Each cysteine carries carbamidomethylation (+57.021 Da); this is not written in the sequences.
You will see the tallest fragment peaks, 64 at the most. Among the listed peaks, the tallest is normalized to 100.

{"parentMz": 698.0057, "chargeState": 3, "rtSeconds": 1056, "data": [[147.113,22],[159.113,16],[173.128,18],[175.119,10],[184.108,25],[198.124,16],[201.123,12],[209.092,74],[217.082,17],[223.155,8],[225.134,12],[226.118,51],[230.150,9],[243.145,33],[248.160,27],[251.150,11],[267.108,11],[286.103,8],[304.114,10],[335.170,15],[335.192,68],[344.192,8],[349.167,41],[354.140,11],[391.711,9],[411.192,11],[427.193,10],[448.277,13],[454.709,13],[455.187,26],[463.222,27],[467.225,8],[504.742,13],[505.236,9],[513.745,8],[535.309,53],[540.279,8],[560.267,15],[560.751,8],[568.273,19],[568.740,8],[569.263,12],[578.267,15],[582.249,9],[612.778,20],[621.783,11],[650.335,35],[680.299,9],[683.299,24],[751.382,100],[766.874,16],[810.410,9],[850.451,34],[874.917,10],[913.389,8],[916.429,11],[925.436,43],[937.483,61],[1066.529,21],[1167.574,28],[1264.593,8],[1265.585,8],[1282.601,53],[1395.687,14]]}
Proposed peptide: NKTSEHIDTESVTDSISTK (0.99)
Modifications: none; Precursor mass error: -0.7 ppm; Protein: Penicillin-binding protein activator LpoB (VSAL_I1298, B6EK33); Protein positions: 77-95; Taxon: Aliivibrio salmonicida; Neutral mass: 2090.995 Da; Residues whose order the peaks leave open: N1-K2, S4-E5
Labelled peaks: 751.38 (y7), 335.19 (y3), 937.48 (y9), 1282.60 (y12), 535.31 (y5), 226.12 (b2-17), 925.44 (b8), 349.17 (b6^2), 650.34 (y6), 850.45 (y8), 243.15 (b2), 1167.57 (y11), 463.22 (b8^2), 248.16 (y2), 455.19 (TSEH internal), 147.11 (y1), 1066.53 (y10), 612.78 (b11-18^2), 173.13 (VT-28 internal), 217.08 (SE internal), 766.87 (y14^2), 578.27 (b10^2), 560.27 (b5), 1395.69 (y13), 504.74 (b9-18^2), 448.28 (y4), 454.71 (b8-17^2), 201.12 (VT internal), 225.13 (b2-18), 569.26 (b10-18^2), 621.78 (b11^2), 916.43 (y17-18^2), 267.11 (EH internal), 354.14 (SEH internal), 251.15 (HI internal), 304.11 (TDS internal), 874.92 (y16^2), 230.15 (y2-18), 810.41 (b7), 680.30 (b6-17), 505.24 (b9-17^2), 286.10 (TDS-18 internal), 223.16 (HI-28 internal), 344.19 (b3), 513.75 (b9^2), 467.23 (SEHI internal), 1265.59 (y12-17), 1264.59 (y12-18)

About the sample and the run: Origin (species): Aliivibrio salmonicida LFI1238. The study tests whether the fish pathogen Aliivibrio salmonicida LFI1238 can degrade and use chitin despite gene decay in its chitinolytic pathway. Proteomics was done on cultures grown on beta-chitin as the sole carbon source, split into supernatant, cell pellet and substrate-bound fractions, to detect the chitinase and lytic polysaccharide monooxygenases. Sample details: strain: LFI1238; medium: minimal medium with 1% beta-chitin as sole carbon source; time: mid-exponential phase. The proteins had been digested by trypsin. Spectra from Q Exactive, fragmentation method HCD.